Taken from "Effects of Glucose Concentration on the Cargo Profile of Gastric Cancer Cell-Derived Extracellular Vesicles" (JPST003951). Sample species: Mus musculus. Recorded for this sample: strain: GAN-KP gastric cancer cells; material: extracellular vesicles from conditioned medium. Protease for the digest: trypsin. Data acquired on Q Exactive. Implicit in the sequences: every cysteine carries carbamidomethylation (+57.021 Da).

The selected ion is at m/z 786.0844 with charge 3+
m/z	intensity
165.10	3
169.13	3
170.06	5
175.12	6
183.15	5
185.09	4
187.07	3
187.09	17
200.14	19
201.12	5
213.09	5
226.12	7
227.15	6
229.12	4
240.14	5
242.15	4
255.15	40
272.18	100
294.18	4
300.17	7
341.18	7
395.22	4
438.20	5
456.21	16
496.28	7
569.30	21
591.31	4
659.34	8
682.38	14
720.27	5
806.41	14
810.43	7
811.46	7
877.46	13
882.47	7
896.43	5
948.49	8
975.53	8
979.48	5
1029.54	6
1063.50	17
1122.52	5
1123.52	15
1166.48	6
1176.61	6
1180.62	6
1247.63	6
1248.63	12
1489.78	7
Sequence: WIPDKDILQALDAAFYTTFK
Reliability: 99%
Mods: none | Molecular formula: C113H166N24O31 | Monoisotopic mass: 2355.2151 Da | Share of listed intensity explained: 51% | Backbone bonds with an ion: 11 of 19 | Protein match: RNA-binding protein Ro60 (RO60, O08848) | Organism: Mus musculus | Measured neutral mass: 2355.231 Da | Order not shown by the fragments: W1-I2, P3-Q9, F19-K20
Fragment ions: 272.18: a2, 569.30: int. PDKDI, 1063.50: y9, 456.21: int. PDKD, 806.41: y6, 682.38: int. PDKDIL, 877.46: y7, 948.49: y8, 659.34: y5, 341.18: int. PDK, 300.17: b2, 496.28: y4, 1180.62: b10, 1247.63: y11, 1176.61: y10, 294.18: y2, 395.22: y3